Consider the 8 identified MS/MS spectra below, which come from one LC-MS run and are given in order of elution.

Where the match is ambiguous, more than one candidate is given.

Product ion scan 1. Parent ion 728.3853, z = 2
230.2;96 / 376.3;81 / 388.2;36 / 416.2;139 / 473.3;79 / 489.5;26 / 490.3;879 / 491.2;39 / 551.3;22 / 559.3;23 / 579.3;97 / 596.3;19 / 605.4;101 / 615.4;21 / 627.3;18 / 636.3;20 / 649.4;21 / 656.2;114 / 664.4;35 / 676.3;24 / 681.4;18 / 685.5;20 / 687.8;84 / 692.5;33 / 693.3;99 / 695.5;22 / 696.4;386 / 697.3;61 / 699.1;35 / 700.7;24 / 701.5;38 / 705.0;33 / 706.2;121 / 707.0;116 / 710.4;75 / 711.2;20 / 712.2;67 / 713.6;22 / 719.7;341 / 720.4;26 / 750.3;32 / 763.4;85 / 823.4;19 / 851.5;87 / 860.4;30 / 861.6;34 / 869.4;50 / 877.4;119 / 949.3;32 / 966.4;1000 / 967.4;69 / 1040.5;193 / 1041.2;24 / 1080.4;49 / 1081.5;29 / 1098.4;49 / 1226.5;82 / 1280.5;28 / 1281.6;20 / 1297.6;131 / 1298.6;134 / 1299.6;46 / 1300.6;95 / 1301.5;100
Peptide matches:
#1 (tmt)-WYNGTN(deam)NK(tmt), 99%
PTMs: a TMT 6/10/11-plex tag on the N-terminus, deamidation on N6 and a TMT 6/10/11-plex tag on K8
Precursor error: +0.1 ppm
Bonds covered: 7 of 7
Fragment annotation: 376.3 (y1), 388.2 (a1), 416.2 (b1), 473.3 (y2-NH3), 490.3 (y2), 491.2 (y2 isotope), 551.3 (a2), 579.3 (b2), 605.4 (y3), 676.3 (b3-NH3), 693.3 (b3), 706.2 (y4), 719.7 (precursor-H2O^2+), 750.3 (b4), 763.4 (y5), 823.4 (a5), 851.5 (b5), 860.4 (y6-NH3), 877.4 (y6), 949.3 (b6-NH3), 966.4 (b6), 967.4 (b6 isotope), 1040.5 (y7), 1080.4 (b7), 1081.5 (b7 isotope)

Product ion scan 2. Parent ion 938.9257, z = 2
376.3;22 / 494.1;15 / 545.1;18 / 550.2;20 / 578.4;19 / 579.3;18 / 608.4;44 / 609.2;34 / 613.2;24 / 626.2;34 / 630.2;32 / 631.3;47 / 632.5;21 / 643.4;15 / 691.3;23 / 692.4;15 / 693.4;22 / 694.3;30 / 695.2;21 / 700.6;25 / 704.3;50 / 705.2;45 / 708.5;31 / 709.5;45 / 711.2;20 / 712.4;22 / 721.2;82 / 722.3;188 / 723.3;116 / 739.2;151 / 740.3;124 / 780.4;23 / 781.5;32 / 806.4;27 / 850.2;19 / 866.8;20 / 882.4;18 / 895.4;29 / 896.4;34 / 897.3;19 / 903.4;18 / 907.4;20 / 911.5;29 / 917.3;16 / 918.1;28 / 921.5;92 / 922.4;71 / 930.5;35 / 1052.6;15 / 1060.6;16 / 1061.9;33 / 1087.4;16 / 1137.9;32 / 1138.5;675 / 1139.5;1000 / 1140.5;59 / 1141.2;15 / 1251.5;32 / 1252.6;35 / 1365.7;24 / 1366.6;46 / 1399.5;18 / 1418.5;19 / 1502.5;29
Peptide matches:
#1 C(cam)TSYNIPC(cam)TSDMAK(tmt), 99%
PTMs: carbamidomethylation on C1, carbamidomethylation on C8 and a TMT 6/10/11-plex tag on K14
Precursor error: +0.0 ppm
Bonds covered: 6 of 13
Fragment annotation: 376.3 (y1), 693.4 (y4), 711.2 (a6), 721.2 (b6-H2O), 722.3 (b6-NH3), 723.3 (b6-NH3 isotope), 739.2 (b6), 780.4 (y5), 1138.5 (y8), 1251.5 (y9), 1365.7 (y10)

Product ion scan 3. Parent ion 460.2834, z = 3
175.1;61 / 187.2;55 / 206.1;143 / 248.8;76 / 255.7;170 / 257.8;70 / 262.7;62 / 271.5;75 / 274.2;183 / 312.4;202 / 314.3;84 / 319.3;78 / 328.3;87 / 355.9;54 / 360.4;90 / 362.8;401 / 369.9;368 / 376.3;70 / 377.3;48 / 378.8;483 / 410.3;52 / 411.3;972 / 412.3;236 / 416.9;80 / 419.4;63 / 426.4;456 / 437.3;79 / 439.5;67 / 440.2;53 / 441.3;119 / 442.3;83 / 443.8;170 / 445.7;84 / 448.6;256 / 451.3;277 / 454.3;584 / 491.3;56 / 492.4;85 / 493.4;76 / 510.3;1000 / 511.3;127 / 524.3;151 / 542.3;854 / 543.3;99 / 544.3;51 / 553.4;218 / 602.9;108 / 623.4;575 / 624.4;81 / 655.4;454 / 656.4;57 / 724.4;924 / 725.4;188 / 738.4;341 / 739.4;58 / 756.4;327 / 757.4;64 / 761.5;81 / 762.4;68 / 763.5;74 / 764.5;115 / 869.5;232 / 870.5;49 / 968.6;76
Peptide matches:
#1 (tmt)-PNTLTLVHVR, 99%
PTMs: a TMT 6/10/11-plex tag on the N-terminus
Precursor error: -0.8 ppm
Bonds covered: 8 of 9
Fragment annotation: 175.1 (y1), 206.1 (y3^2+), 255.7 (y4^2+), 274.2 (y2), 312.4 (y5^2+), 328.3 (b4^2+), 362.8 (y6^2+), 369.9 (b5-H2O^2+), 378.8 (b5^2+), 410.3 (y7-H2O^2+), 411.3 (y3), 412.3 (y3 isotope), 419.4 (y7^2+), 426.4 (b6-H2O^2+), 441.3 (b2), 454.3 (precursor-H2O^3+), 492.4 (y4-H2O), 510.3 (y4), 511.3 (y4 isotope), 524.3 (b3-H2O), 542.3 (b3), 543.3 (b3 isotope), 553.4 (b8^2+), 602.9 (b9^2+), 623.4 (y5), 624.4 (y5 isotope), 655.4 (b4), 656.4 (b4 isotope), 724.4 (y6), 725.4 (y6 isotope), 738.4 (b5-H2O), 756.4 (b5), 757.4 (b5 isotope), 869.5 (b6), 870.5 (b6 isotope), 968.6 (b7)

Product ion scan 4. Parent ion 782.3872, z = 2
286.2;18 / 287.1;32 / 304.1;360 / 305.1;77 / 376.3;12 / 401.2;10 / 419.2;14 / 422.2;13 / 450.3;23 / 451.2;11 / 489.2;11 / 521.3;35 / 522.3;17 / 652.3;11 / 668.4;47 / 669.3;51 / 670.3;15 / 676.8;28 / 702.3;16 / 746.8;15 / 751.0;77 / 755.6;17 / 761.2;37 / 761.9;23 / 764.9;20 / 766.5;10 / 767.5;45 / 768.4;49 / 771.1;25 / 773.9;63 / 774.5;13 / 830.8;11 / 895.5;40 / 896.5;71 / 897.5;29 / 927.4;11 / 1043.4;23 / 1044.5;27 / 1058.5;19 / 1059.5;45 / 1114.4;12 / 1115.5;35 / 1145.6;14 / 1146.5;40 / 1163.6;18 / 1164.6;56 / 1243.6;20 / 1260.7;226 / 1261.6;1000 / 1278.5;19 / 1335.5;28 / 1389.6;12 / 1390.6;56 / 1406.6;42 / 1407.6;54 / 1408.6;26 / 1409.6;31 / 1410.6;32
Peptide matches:
#1 (tmt)-GYAFVQYSN(deam)ER, 99%
PTMs: a TMT 6/10/11-plex tag on the N-terminus and deamidation on N9
Precursor error: +1.9 ppm
Bonds covered: 9 of 10
Fragment annotation: 304.1 (y2), 419.2 (y3), 422.2 (a2), 450.3 (b2), 521.3 (b3), 668.4 (b4), 669.3 (y5), 670.3 (y5 isotope), 767.5 (b5), 895.5 (b6), 896.5 (y7), 897.5 (y7 isotope), 1043.4 (y8), 1058.5 (b7), 1145.6 (b8), 1243.6 (b9-NH3), 1260.7 (b9), 1389.6 (b10)

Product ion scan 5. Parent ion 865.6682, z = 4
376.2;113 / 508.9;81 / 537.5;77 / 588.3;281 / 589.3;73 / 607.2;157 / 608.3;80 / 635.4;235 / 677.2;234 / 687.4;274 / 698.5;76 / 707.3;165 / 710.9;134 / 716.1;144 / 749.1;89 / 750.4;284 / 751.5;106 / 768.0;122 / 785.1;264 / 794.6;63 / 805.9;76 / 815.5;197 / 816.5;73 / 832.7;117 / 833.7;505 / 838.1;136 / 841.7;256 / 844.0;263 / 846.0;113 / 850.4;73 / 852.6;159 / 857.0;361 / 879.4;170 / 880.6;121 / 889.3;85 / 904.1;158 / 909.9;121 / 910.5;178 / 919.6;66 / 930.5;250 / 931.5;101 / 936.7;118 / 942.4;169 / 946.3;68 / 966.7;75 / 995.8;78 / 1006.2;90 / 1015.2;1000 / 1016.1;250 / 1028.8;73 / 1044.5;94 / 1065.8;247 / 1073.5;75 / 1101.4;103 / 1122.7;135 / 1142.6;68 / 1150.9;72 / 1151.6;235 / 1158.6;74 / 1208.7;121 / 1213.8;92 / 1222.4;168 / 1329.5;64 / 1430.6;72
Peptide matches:
#1 (tmt)-ASAEVQDNNGNTPLHLAC(cam)TYGHEDC(cam)VK(tmt) via the M+1 peak, 99%
PTMs: a TMT 6/10/11-plex tag on the N-terminus, carbamidomethylation on C18, carbamidomethylation on C25 and a TMT 6/10/11-plex tag on K27
Bonds covered: 19 of 26
Fragment annotation: 376.2 (y1), 508.9 (y6^2+), 537.5 (y7^2+), 588.3 (b4), 589.3 (b4 isotope), 607.2 (y13^3+), 635.4 (y3), 677.2 (y15^3+), 687.4 (b5), 710.9 (y16^3+), 750.4 (y4), 751.5 (y4 isotope), 768.0 (y18^3+), 785.1 (y11^2+), 805.9 (y19^3+), 815.5 (b6), 816.5 (b6 isotope), 841.7 (y12^2+), 844.0 (y20^3+), 879.4 (y5), 880.6 (y5 isotope), 889.3 (b15^2+), 904.1 (b23^3+), 909.9 (y13^2+), 930.5 (b7), 931.5 (b7 isotope), 942.4 (b24^3+), 946.3 (b16^2+), 966.7 (y14^2+), 1015.2 (y15^2+), 1044.5 (b8), 1065.8 (y16^2+), 1073.5 (y7), 1122.7 (y17^2+), 1158.6 (b9), 1222.4 (b21^2+), 1329.5 (b11), 1430.6 (b12)

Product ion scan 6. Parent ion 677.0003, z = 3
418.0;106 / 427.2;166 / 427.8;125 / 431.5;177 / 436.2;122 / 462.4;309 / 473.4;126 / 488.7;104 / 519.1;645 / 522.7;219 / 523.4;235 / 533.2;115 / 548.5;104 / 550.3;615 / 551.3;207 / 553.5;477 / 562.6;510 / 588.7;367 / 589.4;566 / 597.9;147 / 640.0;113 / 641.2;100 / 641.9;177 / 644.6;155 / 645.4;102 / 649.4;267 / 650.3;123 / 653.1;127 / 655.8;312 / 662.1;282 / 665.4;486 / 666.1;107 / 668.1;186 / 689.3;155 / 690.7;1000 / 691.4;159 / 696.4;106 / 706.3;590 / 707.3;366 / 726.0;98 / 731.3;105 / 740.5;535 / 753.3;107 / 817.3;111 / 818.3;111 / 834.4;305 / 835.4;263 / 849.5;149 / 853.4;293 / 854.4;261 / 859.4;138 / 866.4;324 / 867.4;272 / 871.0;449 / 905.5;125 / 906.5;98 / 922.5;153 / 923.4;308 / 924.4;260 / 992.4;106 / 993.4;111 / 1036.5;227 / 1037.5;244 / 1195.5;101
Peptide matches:
#1 (tmt)-DGYMGIGLSAQGVNM(ox)NR via the M+1 peak, 95%
PTMs: a TMT 6/10/11-plex tag on the N-terminus and oxidation on M15
Bonds covered: 11 of 16
Fragment annotation: 436.2 (y3), 519.1 (b8^2+), 550.3 (y4), 551.3 (y4 isotope), 553.5 (y10^2+), 562.6 (b9^2+), 597.9 (b10^2+), 649.4 (y5), 650.3 (y5 isotope), 662.1 (b11^2+), 689.3 (y6-NH3), 690.7 (b12^2+), 696.4 (b4), 706.3 (y6), 753.3 (b5), 817.3 (y7-NH3), 834.4 (y7), 866.4 (b6), 905.5 (y8 or b7-H2O), 923.4 (b7), 992.4 (y9), 1036.5 (b8)

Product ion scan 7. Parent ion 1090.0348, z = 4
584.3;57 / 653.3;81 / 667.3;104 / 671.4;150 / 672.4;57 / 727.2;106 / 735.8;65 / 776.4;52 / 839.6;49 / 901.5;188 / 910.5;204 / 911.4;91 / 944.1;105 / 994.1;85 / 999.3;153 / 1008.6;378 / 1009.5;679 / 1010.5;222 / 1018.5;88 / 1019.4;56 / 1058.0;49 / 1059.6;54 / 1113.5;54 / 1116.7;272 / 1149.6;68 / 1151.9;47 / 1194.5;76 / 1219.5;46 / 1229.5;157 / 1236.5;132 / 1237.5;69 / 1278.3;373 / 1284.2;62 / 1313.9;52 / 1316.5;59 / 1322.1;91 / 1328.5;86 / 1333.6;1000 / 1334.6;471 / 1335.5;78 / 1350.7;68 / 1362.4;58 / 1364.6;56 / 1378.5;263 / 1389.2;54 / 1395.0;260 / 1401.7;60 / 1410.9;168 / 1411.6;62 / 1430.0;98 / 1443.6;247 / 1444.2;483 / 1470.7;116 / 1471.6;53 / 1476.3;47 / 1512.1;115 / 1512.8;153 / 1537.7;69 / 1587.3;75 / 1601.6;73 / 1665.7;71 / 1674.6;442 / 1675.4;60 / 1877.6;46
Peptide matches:
#1 (tmt)-SGPLSPAAVPGNQMPPRPPSGQSDSIMHPSMNQSSIAQDR via the M+1 peak, 90%
PTMs: a TMT 6/10/11-plex tag on the N-terminus
Bonds covered: 18 of 39
Fragment annotation: 653.3 (b5-H2O), 667.3 (y12^2+), 671.4 (b5), 735.8 (y13^2+), 776.4 (y7), 839.6 (b7), 901.5 (y16^2+), 910.5 (b8), 911.4 (b8 isotope), 944.1 (b17^2+), 1008.6 (b28^3+), 1009.5 (b9), 1010.5 (b9 isotope), 1018.5 (y9), 1019.4 (y9 isotope), 1116.7 (y31^3+), 1219.5 (y11-NH3), 1229.5 (y35^3+), 1236.5 (y11), 1237.5 (y11 isotope), 1278.3 (b24^2+), 1316.5 (y12-NH3), 1322.1 (b25^2+), 1328.5 (y38^3+), 1333.6 (y12), 1334.6 (y12 isotope), 1362.4 (y25^2+), 1378.5 (b26^2+), 1395.0 (b39^3+), 1401.7 (y26-H2O^2+), 1410.9 (y26^2+), 1444.2 (b27^2+), 1470.7 (y13), 1471.6 (y13 isotope), 1476.3 (y27^2+), 1512.1 (b28^2+), 1601.6 (y14), 1674.6 (y31^2+)

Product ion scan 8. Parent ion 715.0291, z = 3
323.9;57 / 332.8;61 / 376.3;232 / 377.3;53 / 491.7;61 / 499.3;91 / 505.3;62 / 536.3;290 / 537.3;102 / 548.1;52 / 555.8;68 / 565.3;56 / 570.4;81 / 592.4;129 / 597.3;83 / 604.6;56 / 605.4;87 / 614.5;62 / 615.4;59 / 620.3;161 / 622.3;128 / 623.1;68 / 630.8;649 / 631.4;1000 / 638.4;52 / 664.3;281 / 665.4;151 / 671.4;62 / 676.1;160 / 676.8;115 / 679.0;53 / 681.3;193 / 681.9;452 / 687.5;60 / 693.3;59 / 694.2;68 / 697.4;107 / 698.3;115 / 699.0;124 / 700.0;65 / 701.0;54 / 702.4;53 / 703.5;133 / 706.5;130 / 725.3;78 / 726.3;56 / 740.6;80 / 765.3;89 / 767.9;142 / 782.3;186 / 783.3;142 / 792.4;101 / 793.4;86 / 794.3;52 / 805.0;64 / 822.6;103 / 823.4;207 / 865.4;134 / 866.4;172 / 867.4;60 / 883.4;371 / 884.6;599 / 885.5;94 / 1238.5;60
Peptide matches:
#1 VIGDNPWTPEQLEQC(cam)K(tmt), 90%
PTMs: carbamidomethylation on C15 and a TMT 6/10/11-plex tag on K16
Precursor error: +1.7 ppm
Bonds covered: 7 of 15
Fragment annotation: 332.8 (y3^2+), 376.3 (y1), 377.3 (y1 isotope), 499.3 (b5), 536.3 (y2), 537.3 (y2 isotope), 630.8 (y8^2+), 664.3 (y3), 665.4 (y3 isotope), 676.1 (b12^2+), 681.3 (y9^2+), 740.6 (b13^2+), 765.3 (b7-NH3 or y10-H2O^2+), 782.3 (b7), 793.4 (y4), 794.3 (y4 isotope), 823.4 (y11^2+), 865.4 (b8-H2O), 866.4 (b8-NH3), 867.4 (b8-NH3 isotope), 883.4 (b8), 884.6 (b15^2+)

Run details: Sample: Homo sapiens. Sample details: run type: fraction series; strain: Jurkat; material: cells; health: T-cell acute lymphoblastic leukemia cell line; time: 4 hours; tmt channels: vehicle (DMSO) x3, ALV1 1 µM, ALV2 1 µM; fraction: 5. Enzyme: trypsin. Spectra were recorded on Orbitrap Fusion Lumos using CID fragmentation. The fragment scans are low resolution (about ±0.5 m/z).